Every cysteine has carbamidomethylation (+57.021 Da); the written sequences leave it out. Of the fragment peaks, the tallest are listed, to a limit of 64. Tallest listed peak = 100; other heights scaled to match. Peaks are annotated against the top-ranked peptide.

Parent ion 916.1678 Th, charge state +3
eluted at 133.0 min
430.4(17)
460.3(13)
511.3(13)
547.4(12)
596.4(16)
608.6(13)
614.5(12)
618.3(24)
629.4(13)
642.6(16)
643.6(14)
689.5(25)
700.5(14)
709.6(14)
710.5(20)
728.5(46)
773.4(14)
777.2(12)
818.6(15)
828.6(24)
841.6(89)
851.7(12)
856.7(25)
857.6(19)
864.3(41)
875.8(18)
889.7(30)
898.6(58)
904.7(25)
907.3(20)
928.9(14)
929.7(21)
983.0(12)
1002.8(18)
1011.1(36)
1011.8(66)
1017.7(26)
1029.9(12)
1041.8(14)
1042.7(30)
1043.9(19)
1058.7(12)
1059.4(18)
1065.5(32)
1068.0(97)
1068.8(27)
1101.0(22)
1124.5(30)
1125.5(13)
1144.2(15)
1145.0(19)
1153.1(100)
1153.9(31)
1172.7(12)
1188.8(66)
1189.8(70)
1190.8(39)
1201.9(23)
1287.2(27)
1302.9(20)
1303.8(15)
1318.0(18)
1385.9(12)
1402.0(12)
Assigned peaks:
ion	m/z
y4	460.3
y5	547.4
y7	689.5
b15++ or b8-NH3	709.6
y8	818.6
b18-H2O++ or a10	856.7
y17++	875.8
y9	889.7
b19++	929.7
y19++	983.0
y20++	1011.1
y10	1017.7
b21++	1029.9
b22++	1065.5
y21++	1068.0
b23++	1101.0
y22++	1124.5
y23++	1153.1
y12	1201.9
b27++	1287.2
Best match: LGSNAGIIGTLVLAHQALQAEAASGEVR
Estimated probability: 0.99
Error: +1.5 ppm; Share of listed intensity explained: 35%; Cleavages seen: 15 of 27; Residues the ladder does not order: L1-A5, T10-L11, V12-Q16, A17-L18, G25-V27

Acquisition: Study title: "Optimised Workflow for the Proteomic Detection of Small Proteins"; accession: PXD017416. The specimen is from Bacillus subtilis subsp. subtilis str. 168. Experimental condition: strain: 168 trp+; material: cells; extract: trypsin digest; method: LTQ Orbitrap Elite, CID. The protein sample was treated with trypsin for digestion. Method used for fragmentation: CID. The fragment scans are low resolution (about ±0.5 m/z).